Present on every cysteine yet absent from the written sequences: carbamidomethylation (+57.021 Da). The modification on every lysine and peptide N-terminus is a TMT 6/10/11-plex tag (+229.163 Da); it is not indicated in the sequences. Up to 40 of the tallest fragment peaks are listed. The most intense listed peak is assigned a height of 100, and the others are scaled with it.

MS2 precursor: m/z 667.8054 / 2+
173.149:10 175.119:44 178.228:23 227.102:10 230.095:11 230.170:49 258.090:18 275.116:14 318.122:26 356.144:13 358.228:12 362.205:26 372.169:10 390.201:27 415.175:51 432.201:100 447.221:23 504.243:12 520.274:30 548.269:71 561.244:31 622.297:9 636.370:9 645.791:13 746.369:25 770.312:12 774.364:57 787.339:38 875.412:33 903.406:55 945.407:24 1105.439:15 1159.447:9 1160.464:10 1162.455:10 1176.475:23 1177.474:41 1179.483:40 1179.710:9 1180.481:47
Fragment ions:
ion	m/z
y1	175.12
y3	432.20
y4	561.24
y6	787.34
y8	945.41
b1	390.20
b2	447.22
b3	548.27
b5	774.36
b6	903.41
y2-NH3	318.12
y3-NH3	415.18
y6-NH3	770.31
a1	362.21
a3	520.27
a5	746.37
a6	875.41
internal PE	227.10
internal PC-CO	230.10
internal PC	258.09
internal PEE	356.14
whole tag	230.17
Potential peptides: {"CGTPEEPCR": "99%"}
Mods: only the fixed ones
Formula: C50[13C]4H88N15[15N]O19S2
Bonds covered: 6 of 8
Taxon: Rattus norvegicus
Order not fixed by the main ion series: P4-E5, P7-C8

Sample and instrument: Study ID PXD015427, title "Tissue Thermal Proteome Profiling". Sample organism: Rattus norvegicus. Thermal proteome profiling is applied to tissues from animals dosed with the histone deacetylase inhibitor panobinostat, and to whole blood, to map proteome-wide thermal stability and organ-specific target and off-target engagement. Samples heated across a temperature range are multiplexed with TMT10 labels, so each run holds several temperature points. Digestion enzyme: trypsin. The peptide ions were fragmented by HCD; the mass spectrometer was Q Exactive.